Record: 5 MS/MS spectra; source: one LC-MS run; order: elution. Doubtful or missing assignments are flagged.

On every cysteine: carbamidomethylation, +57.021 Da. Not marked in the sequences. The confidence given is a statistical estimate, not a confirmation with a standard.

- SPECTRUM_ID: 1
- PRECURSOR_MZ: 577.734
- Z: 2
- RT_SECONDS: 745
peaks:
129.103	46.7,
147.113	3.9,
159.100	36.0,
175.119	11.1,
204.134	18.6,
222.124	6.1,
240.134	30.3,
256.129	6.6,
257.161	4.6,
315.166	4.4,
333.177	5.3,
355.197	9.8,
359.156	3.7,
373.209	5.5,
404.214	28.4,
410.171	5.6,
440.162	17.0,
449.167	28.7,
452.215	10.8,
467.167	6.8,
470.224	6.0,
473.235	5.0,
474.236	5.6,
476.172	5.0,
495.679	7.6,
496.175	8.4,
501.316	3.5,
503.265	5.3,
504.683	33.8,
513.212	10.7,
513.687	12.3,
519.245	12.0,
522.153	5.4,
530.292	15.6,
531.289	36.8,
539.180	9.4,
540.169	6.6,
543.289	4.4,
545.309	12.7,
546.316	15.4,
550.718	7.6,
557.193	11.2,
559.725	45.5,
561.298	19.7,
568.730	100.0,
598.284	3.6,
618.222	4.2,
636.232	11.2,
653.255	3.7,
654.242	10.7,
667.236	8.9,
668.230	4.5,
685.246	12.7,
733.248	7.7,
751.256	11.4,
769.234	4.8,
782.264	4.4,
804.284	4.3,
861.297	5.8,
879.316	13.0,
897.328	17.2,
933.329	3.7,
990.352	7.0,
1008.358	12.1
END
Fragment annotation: y1+ 147.113 | y2+ 204.134 | y3+ 333.177 | y4+ 404.214 | y5+ 557.193 | y6+ 685.246 | y8+ 897.328 | y8++ 449.167 | y9++ 513.212 | b3+ 355.197 | b4+ 470.224 | b5+ 598.284 | b6+ 751.256 | b8++ 476.172 | b9+ 1008.358 | b9++ 504.683 | y1-H2O+ 129.103 | y3-H2O+ 315.166 | y5-H2O+ 539.180 | y6-H2O+ 667.236 | y7-H2O+ 782.264 | y8-H2O+ 879.316 | y8-H2O++ 440.162 | b2-H2O+ 240.134 | b4-H2O+ 452.215 | b6-H2O+ 733.248 | b7-H2O+ 804.284 | b8-H2O+ 933.329 | b8-H2O++ 467.167 | b9-H2O+ 990.352 | b9-H2O++ 495.679 | b9-NH3++ 496.175 | precursor-H2O++ 568.730
Candidate peptides: {"EKPDQDAEGK with a calcium ion in place of two protons (+37.947 Da) (unlocalised)": 0.90}
Source protein: Brain acid soluble protein 1 (BASP1, P80723) | Position in protein: 56-65

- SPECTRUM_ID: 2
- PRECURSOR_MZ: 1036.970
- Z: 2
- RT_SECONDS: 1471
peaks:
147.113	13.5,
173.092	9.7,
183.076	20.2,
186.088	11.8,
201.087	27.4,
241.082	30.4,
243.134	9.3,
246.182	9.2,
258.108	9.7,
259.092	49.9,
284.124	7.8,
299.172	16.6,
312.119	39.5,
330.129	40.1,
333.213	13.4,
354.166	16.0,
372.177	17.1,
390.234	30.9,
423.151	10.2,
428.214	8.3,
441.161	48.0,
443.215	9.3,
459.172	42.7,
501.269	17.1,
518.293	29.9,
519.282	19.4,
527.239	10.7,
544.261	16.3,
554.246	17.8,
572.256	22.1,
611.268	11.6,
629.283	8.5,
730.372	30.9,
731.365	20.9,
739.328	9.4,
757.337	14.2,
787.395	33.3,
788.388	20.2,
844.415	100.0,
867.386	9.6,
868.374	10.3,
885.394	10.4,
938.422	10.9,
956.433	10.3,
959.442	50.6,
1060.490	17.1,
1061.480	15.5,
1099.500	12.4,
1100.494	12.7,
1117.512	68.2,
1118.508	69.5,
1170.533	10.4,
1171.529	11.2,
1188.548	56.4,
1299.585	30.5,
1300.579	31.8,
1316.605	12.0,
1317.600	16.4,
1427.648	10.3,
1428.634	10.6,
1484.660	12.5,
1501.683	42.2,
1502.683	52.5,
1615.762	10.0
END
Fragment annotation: y1+ 147.113 | y2+ 246.182 | y3+ 333.213 | y4+ 390.234 | y5+ 518.293 | y7+ 730.372 | y8+ 787.395 | y9+ 844.415 | y10+ 959.442 | y11+ 1060.490 | y12+ 1117.512 | y13+ 1188.548 | y14+ 1316.605 | y16+ 1501.683 | b2+ 201.087 | b3+ 330.129 | b4+ 459.172 | b5+ 572.256 | b6+ 629.283 | b7+ 757.337 | b8+ 885.394 | b9+ 956.433 | y5-NH3+ 501.269 | y12-H2O+ 1099.500 | y12-NH3+ 1100.494 | y13-H2O+ 1170.533 | y13-NH3+ 1171.529 | y14-NH3+ 1299.585 | y15-NH3+ 1427.648 | y16-NH3+ 1484.660 | b2-H2O+ 183.076 | b3-H2O+ 312.119 | b4-H2O+ 441.161 | b5-H2O+ 554.246 | b6-H2O+ 611.268 | b7-H2O+ 739.328 | b8-H2O+ 867.386 | b8-NH3+ 868.374 | b9-H2O+ 938.422 | a2+ 173.092 | a5+ 544.261 | internal-GQ 186.088 | internal-EE-H2O 241.082 | internal-EL 243.134 | internal-EE 259.092 | internal-LGQ 299.172 | internal-EEL-H2O 354.166 | internal-EEL 372.177 | internal-ELGQ 428.214 | internal-AEEL 443.215 | y12+ isotope 1118.508 | y14-NH3+ isotope 1300.579 | y14+ isotope 1317.600 | y16+ isotope 1502.683
Candidate peptides: {"EAEELGQQAGTN(deam)GGPDQGSVK": 0.99}
PTMs: deamidation on N12 | Bond coverage: 18 of 20 | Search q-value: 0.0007 | Source protein: Gap junction alpha-8 protein (GJA8, P48165) | Position in protein: 110-130

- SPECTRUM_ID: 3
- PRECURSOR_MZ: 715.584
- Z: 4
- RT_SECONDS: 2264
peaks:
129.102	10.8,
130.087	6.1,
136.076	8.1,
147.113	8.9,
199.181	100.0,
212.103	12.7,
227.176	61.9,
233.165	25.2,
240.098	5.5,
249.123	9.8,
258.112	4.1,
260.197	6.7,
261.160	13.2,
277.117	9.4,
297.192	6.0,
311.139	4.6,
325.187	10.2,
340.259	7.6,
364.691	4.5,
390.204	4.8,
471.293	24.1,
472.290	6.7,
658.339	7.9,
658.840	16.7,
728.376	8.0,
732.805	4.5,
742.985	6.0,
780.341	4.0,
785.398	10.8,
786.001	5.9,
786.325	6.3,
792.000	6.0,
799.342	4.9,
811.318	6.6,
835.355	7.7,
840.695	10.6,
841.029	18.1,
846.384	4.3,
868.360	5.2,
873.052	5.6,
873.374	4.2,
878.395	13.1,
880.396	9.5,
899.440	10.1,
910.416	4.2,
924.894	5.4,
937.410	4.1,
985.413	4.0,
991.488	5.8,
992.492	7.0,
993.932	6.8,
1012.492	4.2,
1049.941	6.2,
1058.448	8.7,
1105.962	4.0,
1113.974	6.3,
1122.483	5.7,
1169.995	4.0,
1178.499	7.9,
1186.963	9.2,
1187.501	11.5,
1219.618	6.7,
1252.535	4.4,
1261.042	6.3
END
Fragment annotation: y1+ 147.113 | y2+ 260.197 | y4+ 471.293 | y6+ 728.376 | y6++ 364.691 | y7+ 785.398 | y8+ 899.440 | y14++ 799.342 | y17++ 993.932 | y18++ 1058.448 | y19++ 1122.483 | y21+++ 840.695 | y22+++ 878.395 | b2+ 227.176 | b3+ 340.259 | y1-H2O+ 129.102 | y1-NH3+ 130.087 | y17-NH3++ 985.413 | y18-NH3++ 1049.941 | y19-NH3++ 1113.974 | y20-NH3++ 1178.499 | a2+ 199.181 | internal-PN 212.103 | internal-IF-CO 233.165 | internal-FE-CO 249.123 | internal-IF 261.160 | internal-FE 277.117 | internal-PNL 325.187 | internal-IFE 390.204 | y21+++ isotope 841.029
Candidate peptides: {"IIIFEQENFQGHSHELNGPCPNLK with a calcium ion in place of two protons (+37.947 Da); the site is not settled": 0.90}
Source protein: Beta-crystallin B2 (CRYBB2, P43320) | Position in protein: 19-42

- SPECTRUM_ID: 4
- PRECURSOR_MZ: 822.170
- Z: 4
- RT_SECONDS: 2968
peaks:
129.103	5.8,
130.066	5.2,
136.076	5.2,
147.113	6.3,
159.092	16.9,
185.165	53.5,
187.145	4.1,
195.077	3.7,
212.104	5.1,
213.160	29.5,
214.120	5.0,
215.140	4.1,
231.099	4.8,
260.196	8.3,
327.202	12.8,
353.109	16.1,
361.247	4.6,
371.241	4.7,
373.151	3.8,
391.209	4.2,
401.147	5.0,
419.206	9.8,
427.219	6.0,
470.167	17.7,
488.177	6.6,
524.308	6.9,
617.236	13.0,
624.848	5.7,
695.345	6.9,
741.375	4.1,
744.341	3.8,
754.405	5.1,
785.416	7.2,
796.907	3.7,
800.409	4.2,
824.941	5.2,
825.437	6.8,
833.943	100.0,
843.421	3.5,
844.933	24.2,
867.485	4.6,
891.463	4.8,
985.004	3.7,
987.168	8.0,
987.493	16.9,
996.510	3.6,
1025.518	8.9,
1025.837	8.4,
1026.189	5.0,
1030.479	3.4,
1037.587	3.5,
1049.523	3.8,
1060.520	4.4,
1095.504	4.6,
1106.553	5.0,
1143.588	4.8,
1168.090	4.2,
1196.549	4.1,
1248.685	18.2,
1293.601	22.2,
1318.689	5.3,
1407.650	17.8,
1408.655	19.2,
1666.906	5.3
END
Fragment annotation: y1+ 147.113 | y2+ 260.196 | y3+ 361.247 | y4+ 524.308 | y6+ 754.405 | y7+ 867.485 | y9+ 1037.587 | y11+ 1248.685 | y11++ 624.848 | y14++ 785.416 | y15+ 1666.906 | y15++ 833.943 | y16++ 891.463 | y26+++ 987.168 | b2+ 213.160 | b3+ 327.202 | b12+ 1318.689 | y1-H2O+ 129.103 | y15-H2O++ 824.941 | y15-NH3++ 825.437 | a2+ 185.165 | internal-TL-CO 187.145 | internal-NP 212.104 | internal-VN 214.120 | internal-TL 215.140 | internal-TE 231.099 | internal-PPSH 419.206 | internal-PTLD 427.219 | imm Y 136.076 | imm W 159.092
Candidate peptides: {"IVNPTLDSLTLEWDPPSHPNGILTEYTLK plus a sodium ion in place of a proton (+21.982 Da), site not determined": 0.90}
Source protein: Neuronal cell adhesion molecule (NRCAM, Q92823) | Position in protein: 960-988

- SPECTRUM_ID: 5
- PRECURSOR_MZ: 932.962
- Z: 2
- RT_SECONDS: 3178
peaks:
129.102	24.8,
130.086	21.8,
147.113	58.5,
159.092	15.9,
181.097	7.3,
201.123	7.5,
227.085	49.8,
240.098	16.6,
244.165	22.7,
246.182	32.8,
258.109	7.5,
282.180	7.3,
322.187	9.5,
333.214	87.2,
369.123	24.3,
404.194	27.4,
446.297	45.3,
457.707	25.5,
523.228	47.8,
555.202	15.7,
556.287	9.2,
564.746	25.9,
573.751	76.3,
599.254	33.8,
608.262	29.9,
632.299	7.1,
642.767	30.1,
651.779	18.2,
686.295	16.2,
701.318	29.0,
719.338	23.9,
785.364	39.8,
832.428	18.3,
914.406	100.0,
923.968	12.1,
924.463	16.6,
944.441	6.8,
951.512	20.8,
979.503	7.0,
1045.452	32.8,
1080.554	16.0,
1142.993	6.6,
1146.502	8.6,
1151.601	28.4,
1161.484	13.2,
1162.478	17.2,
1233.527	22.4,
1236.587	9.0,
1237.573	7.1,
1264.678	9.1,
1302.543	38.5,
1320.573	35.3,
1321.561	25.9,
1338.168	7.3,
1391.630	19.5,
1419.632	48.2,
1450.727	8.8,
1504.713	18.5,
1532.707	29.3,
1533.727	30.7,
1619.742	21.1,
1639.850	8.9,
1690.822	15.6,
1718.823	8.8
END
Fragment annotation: y1+ 147.113 | y2+ 246.182 | y3+ 333.214 | y4+ 446.297 | y9+ 951.512 | y10+ 1080.554 | y11+ 1151.601 | y12+ 1264.678 | b7+ 785.364 | b8+ 914.406 | b9+ 1045.452 | b10+ 1146.502 | b11+ 1233.527 | b12+ 1320.573 | b13+ 1419.632 | b14+ 1532.707 | b15+ 1619.742 | b16+ 1718.823 | y1-H2O+ 129.102 | y1-NH3+ 130.086 | b2-CH4SO+ 181.097 | b2-H2O+ 227.085 | b12-H2O+ 1302.543 | a13+ 1391.630 | a14+ 1504.713 | a16+ 1690.822 | precursor-H2O++ 923.968 | precursor-NH3++ 924.463 | internal-IS 201.123 | imm W 159.092
Candidate peptides: {"M(ox)PT(-h2o)SWLAEMTSSVISVK": 0.25, "MP(ox)T(-h2o)SWLAEMTSSVISVK": 0.15, "M(ox)PTS(-h2o)WLAEMTSSVISVK": 0.10}

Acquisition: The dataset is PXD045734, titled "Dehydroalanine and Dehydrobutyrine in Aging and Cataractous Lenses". Biological source: Homo sapiens. Recorded for this sample: material: lens fiber cells; extract: urea-insoluble fraction. Proteins were cut into peptides with trypsin. Instrument: Q Exactive, HCD.